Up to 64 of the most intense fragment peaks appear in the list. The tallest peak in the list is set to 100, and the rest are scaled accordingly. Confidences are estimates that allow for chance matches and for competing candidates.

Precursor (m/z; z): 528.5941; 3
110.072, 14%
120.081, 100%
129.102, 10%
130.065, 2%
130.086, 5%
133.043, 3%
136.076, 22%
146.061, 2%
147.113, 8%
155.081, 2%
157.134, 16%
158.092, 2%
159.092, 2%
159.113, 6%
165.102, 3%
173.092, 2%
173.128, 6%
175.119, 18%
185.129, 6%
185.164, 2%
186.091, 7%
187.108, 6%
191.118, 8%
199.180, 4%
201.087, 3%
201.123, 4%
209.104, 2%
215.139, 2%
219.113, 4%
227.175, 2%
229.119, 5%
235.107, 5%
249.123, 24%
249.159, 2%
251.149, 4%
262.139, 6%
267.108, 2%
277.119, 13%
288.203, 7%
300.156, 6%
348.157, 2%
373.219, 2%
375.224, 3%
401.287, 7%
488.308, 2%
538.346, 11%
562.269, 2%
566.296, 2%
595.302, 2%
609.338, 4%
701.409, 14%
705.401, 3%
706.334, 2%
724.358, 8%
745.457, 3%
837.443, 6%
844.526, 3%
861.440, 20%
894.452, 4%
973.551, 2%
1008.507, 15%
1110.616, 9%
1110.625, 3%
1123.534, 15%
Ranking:
- FEALDFC(cam)YHILR | 0.99
Elemental formula: C74H106N18O19S; Calculated mass: 1582.7602 Da; Bonds covered: 10 of 11; Precursor neutral mass: 1582.760 Da
Identified fragments: y1 +R at 175.119; y2 +L at 288.203; y3 +I at 401.287; y4 +H at 538.346; y5 +Y at 701.409; y6 +C(cam) at 861.440; y7 +F at 1008.507; y8 +D at 1123.534; y8^2+ at 562.269; b2 +FE at 277.119; b3 +A at 348.157; y1-NH3 at 158.092; a2 at 249.123; int AL-CO at 157.134; int EA-CO at 173.092; int AL at 185.129; int IL-CO at 199.180; int EA at 201.087; int LD-CO at 201.123; int IL at 227.175; int LD at 229.119; int HI at 251.149; int ALD at 300.156; imm(H) at 110.072; imm(F) at 120.081; imm(C(cam)) at 133.043; imm(Y) at 136.076

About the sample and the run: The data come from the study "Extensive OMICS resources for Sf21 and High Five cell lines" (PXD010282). Species in the dataset: Spodoptera frugiperda and Trichoplusia ni. The sample: strain: Sf21; material: cells; extract: tryptic peptides, high pH reversed-phase prefractionated; method: MaxQuant Andromeda peak list, HCD FTMS. The proteins underwent trypsin digestion. Charge deconvolution was applied to those fragments whose charge was readable.